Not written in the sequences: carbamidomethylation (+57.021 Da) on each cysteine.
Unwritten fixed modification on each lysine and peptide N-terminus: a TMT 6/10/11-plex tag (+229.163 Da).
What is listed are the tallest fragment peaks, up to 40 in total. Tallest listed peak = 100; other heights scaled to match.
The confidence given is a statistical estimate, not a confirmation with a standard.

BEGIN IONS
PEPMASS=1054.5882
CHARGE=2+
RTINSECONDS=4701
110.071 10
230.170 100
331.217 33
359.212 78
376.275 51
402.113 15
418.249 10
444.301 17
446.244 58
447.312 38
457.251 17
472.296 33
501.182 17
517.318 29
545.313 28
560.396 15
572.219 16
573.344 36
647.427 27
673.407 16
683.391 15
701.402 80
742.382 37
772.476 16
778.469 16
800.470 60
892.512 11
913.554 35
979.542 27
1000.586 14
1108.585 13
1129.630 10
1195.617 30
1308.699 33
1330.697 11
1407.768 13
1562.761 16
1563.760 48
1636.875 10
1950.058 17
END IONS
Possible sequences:
* ELTQVLSESNMSLAK | 99%
Formula: C85[13C]8H160N20[15N]2O30S; Calculated mass: 2107.1601 Da; Error: +0.9 ppm; Matched intensity: 72%
Annotation: 230.170 cleaved tag; 331.217 a1+; 359.212 b1+; 376.275 y1+; 444.301 a2+; 447.312 y2+; 472.296 b2+; 560.396 y3+; 573.344 b3+; 647.427 y4+; 673.407 a4+; 683.391 b4-H2O+; 701.402 b4+; 772.476 a5+; 778.469 y5+; 800.470 b5+; 892.512 y6+; 913.554 b6+; 979.542 y7+; 1000.586 b7+; 1108.585 y8+; 1129.630 b8+; 1195.617 y9+; 1308.699 y10+; 1330.697 b10+; 1407.768 y11+; 1636.875 y13+

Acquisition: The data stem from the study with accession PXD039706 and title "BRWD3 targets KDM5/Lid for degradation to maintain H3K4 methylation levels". Derived from Drosophila melanogaster. Conditions of this sample: material: embryos; time: 18-24 h after egg laying; extract: anti-HA immunoprecipitation; mixed conditions: BRWD3-HA IP and Oregon-R control IP, 3 replicates each. The proteins were cleaved with trypsin. Instrument = Orbitrap Fusion; fragmentation = HCD.